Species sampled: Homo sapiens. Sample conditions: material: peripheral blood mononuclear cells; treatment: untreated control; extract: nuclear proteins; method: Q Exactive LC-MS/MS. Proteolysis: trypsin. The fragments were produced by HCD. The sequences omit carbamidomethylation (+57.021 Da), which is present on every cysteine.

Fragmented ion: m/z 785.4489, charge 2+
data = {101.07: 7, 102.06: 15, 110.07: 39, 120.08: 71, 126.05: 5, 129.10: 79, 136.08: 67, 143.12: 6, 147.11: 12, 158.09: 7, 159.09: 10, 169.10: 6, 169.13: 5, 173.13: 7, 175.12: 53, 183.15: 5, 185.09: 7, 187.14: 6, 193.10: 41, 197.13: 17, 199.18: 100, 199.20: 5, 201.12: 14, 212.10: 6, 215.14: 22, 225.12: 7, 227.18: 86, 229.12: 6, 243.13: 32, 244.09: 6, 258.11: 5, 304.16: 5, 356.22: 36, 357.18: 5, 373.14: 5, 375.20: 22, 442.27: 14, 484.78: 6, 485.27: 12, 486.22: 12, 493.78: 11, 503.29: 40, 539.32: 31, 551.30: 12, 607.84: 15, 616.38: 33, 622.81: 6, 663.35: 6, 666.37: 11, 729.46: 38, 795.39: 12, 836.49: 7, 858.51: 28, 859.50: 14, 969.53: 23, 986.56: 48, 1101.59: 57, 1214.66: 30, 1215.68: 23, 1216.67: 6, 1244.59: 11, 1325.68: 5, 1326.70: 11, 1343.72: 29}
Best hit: ILELDQELIKAER
Confidence: 99%
Modifications: none | Elemental formula: C69H120N18O23 | Error: +3.7 ppm | Intensity explained: 62% | Bond coverage: 11 of 12 | Protein match: DNA repair protein RAD50 (RAD50, Q92878) | Position in protein: 474-486 | Neutral mass: 1568.883 Da
Explained peaks: 101.07 imm Q | 102.06 imm E | 158.09 y1-17 | 175.12 y1 | 199.18 a2 | 201.12 internal LD-28 | 215.14 internal LE-28 | 225.12 internal LE-18 | 227.18 b2 | 229.12 internal LD | 243.13 internal LE | 244.09 internal DQ | 258.11 internal QE | 304.16 y2 | 356.22 b3 | 357.18 internal LDQ | 373.14 internal DQE | 375.20 y3 | 442.27 internal IKAE | 484.78 y8-18^2 | 485.27 y8-17^2 | 486.22 internal ELDQ | 493.78 y8^2 | 503.29 y4 | 551.30 y9^2 | 607.84 y10^2 | 616.38 y5 | 663.35 y11-18^2 | 729.46 y6 | 858.51 y7 | 969.53 y8-17 | 986.56 y8 | 1101.59 y9 | 1214.66 y10 | 1326.70 y11-17 | 1343.72 y11